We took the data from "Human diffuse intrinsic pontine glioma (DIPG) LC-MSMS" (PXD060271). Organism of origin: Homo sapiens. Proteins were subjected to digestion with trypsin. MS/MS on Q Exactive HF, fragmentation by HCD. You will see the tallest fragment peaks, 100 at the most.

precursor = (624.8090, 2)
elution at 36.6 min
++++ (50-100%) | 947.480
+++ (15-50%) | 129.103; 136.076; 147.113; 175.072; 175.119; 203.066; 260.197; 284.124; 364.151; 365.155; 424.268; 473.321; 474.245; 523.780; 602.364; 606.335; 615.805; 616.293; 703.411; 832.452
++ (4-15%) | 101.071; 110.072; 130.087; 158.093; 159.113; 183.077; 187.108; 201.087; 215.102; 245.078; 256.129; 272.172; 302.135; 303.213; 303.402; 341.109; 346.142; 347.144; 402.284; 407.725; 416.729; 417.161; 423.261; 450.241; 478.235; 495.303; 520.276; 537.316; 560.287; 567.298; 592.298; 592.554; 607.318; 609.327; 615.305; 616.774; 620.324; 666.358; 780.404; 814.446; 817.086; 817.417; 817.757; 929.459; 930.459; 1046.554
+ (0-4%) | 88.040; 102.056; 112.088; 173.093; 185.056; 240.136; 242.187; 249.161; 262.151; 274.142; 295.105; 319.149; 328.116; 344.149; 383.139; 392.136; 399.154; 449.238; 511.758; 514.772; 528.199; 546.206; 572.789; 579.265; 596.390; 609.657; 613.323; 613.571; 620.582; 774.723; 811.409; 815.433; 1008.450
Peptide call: DSVDETEAVKR (prob. 99%)
Formula: C50H85N15O22
Monoisotopic mass: 1247.5994 Da
Mass error: +3.3 ppm
Explained intensity: 55%
From protein: Serrate RNA effector molecule homolog (SRRT, Q9BXP5)
Location: 161-171
Taxon: Homo sapiens
Neutral mass: 1247.603 Da
Cleavage: one end was not made by the enzyme
Residues whose order the peaks leave open: none
Assigned peaks: a1 = 88.040, imm(E) = 102.056, imm(R-NH3) = 112.088, y1-NH3 = 158.093, internal SV-CO = 159.113, internal EA-CO = 173.093, a2 = 175.072, y1 = 175.119, internal EA-H2O = 183.077, b2-H2O = 185.056, internal SV = 187.108, internal EA = 201.087, b2 = 203.066, internal VD = 215.102, internal DE = 245.078, a3 = 274.142, b3-H2O = 284.124, b3 = 302.135, y2 = 303.213, b4-H2O = 399.154, y3 = 402.284, y7-H2O^2 = 407.725, y7^2 = 416.729, b4 = 417.161, y4 = 473.321, y8^2 = 474.245, y9-H2O^2 = 514.772, y9^2 = 523.780, b5-H2O = 528.199, b5 = 546.206, y10^2 = 567.298, y5 = 602.364, p-H2O^2 = 615.805, p-NH3^2 = 616.293, y6 = 703.411, y7-H2O = 814.446, y7-NH3 = 815.433, y7 = 832.452, y8-H2O = 929.459, y8-NH3 = 930.459, y8 = 947.480, y9 = 1046.554